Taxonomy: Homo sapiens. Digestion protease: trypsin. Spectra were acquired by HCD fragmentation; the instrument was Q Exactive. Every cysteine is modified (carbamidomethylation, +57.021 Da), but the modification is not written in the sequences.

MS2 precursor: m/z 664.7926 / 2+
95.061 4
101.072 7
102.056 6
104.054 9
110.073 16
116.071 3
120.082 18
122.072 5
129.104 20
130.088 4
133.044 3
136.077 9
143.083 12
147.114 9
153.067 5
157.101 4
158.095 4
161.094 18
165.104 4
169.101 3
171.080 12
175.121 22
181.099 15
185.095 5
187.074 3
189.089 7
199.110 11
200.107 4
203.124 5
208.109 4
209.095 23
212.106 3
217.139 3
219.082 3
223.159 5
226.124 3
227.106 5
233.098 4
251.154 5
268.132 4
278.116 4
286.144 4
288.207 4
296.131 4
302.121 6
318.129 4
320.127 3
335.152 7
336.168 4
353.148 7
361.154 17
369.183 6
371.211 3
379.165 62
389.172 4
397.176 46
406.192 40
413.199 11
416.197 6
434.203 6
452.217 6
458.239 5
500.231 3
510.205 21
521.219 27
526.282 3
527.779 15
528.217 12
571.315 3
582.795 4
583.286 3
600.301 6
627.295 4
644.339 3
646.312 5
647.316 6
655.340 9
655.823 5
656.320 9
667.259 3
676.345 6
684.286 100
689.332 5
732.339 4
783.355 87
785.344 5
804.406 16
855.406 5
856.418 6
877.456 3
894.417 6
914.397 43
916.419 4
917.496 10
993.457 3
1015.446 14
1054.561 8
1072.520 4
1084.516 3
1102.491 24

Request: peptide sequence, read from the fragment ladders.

In neutral form, the 2+ precursor at m/z 664.7926 has a mass of 1327.571 Da.

The y series is read from the C-terminus and starts from water plus a proton (19.018):
y1 175.121: +156.103 = R
y2 335.152: +160.031 = C(+57.02)
y3 406.192: +71.040 = A
y4 521.219: +115.027 = D
y5 684.286: +163.067 = Y
y6 783.355: +99.069 = V
y7 914.397: +131.042 = M
y8 1015.446: +101.049 = T
From: last y ion; to: whole peptide (MH+); difference: 313.13 = residues left unassigned

From these steps alone: (313.13 Da)TMVYDACR.

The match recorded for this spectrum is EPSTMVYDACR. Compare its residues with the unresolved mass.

The gap of 313.13 is EPS, calculated 313.127.
Total: 1327.554 Da calculated, 1327.571 Da from the precursor.

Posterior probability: 99%
Fragment ions:
- y1+ +R, 175.121
- y2+ +C, 335.152
- y3+ +A, 406.192
- y4+ +D, 521.219
- y5+ +Y, 684.286
- y6+ +V, 783.355
- y7+ +M, 914.397
- y8+ +T, 1015.446
- b2+ +EP, 227.106
- y1-NH3+, 158.095
- y2-NH3+, 318.129
- y5-NH3+, 667.259
- b2-H2O+, 209.095
- b3-H2O+, 296.131
- b4-H2O+, 397.176
- b5-H2O+, 528.217
- a1+, 102.056
- a2+, 199.110
- a3+, 286.144
- PS-CO internal, 157.101
- ST-CO internal, 161.094
- ST-H2O internal, 171.080
- PS internal, 185.095
- DA internal, 187.074
- ST internal, 189.089
- TM internal, 233.098
- Imm-M, 104.054
- Imm-C(cam), 133.044
- Imm-Y, 136.077